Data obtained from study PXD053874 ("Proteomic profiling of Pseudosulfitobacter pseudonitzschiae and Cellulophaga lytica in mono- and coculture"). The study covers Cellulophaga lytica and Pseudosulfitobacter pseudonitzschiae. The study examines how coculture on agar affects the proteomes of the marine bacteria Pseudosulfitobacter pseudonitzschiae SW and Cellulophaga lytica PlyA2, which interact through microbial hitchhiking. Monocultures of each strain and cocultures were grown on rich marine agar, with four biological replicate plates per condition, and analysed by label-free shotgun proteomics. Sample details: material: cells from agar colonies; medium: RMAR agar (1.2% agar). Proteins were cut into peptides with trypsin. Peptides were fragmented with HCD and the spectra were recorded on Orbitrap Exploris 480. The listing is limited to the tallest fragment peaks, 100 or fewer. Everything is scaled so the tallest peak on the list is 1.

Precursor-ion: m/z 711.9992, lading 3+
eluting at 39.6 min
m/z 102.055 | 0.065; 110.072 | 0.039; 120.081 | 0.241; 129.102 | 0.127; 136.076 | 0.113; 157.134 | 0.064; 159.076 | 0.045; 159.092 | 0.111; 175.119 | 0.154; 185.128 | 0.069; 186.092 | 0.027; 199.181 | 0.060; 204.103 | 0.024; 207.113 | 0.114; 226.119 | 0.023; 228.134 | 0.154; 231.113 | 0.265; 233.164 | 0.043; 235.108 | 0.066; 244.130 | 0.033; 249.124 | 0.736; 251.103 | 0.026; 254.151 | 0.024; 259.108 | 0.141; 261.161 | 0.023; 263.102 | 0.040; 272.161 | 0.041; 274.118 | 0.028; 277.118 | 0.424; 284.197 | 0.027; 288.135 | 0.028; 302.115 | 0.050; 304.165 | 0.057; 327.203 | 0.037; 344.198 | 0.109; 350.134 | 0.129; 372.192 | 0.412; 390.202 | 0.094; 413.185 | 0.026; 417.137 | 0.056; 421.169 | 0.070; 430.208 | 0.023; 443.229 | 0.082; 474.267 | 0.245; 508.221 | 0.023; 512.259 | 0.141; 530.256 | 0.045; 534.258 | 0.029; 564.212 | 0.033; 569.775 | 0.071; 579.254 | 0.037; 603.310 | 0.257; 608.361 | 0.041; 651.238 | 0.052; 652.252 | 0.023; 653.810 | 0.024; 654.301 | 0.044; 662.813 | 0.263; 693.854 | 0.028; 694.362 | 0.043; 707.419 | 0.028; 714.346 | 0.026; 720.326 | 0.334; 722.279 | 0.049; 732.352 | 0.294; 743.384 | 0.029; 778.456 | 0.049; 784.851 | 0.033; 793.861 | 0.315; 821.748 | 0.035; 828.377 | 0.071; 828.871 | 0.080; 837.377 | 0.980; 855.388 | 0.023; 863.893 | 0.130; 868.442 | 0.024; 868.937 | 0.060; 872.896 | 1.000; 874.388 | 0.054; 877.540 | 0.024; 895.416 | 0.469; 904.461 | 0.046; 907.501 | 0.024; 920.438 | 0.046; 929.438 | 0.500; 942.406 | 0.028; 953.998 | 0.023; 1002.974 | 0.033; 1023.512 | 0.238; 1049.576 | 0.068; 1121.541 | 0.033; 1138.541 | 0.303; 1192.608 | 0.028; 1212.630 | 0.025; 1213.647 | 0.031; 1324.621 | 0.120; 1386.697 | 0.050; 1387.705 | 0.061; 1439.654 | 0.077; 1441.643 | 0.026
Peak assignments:
ion	m/z
y1 +R	175.119
y2 +E	304.165
y4 +GI	474.267
y5 +E	603.310
y6 +E	732.352
y7 +Y	895.416
y8 +K	1023.512
y8++	512.259
y9 +D	1138.541
y9++	569.775
y10 +W	1324.621
y10++	662.813
y11 +D	1439.654
y11++	720.326
y12++ +F	793.861
y13++ +S	837.377
y14++ +A	872.896
y15++ +L	929.438
y16++ +F	1002.974
b2 +EF	277.118
b3 +L	390.202
y6-H2O	714.346
y10-H2O++	653.810
y10-NH3++	654.301
y12-H2O++	784.851
y13-H2O++	828.377
y13-NH3++	828.871
y14-H2O++	863.893
y15-H2O++	920.438
b2-H2O	259.108
b3-H2O	372.192
b4-H2O	443.229
a1	102.055
a2	249.124
int LA-CO	157.134
int AS	159.076
int LA	185.128
int SF-CO	207.113
int FL-CO	233.164
int SF	235.108
int DK	244.130
int LAS-H2O	254.151
int FL	261.161
int FD	263.102
int LAS	272.161
int DW-CO	274.118
int DW	302.115
int SFD	350.134
int ASFD	421.169
int WDK	430.208
int FDWD	564.212
immonium F	120.081
immonium Y	136.076
immonium W	159.092
Proposed sequence: EFLASFDWDKYEEGIER
Confidence in the match: very high, 99%
Theoretical neutral mass: 2132.9691 Da | Bonds covered: 15 of 16 | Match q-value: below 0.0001 | Protein's organism: Cellulophaga lytica | Precursor neutral mass: 2132.976 Da | Residues whose order the peaks leave open: G14-I15
Another precursor seems to contribute: INVASYVSSYGDVAVASFKR, charge 3, m/z 711.70; its peaks: b2 228.134, b3 327.203, y6 707.419, y7 778.456, y10 1049.576, y13 1386.697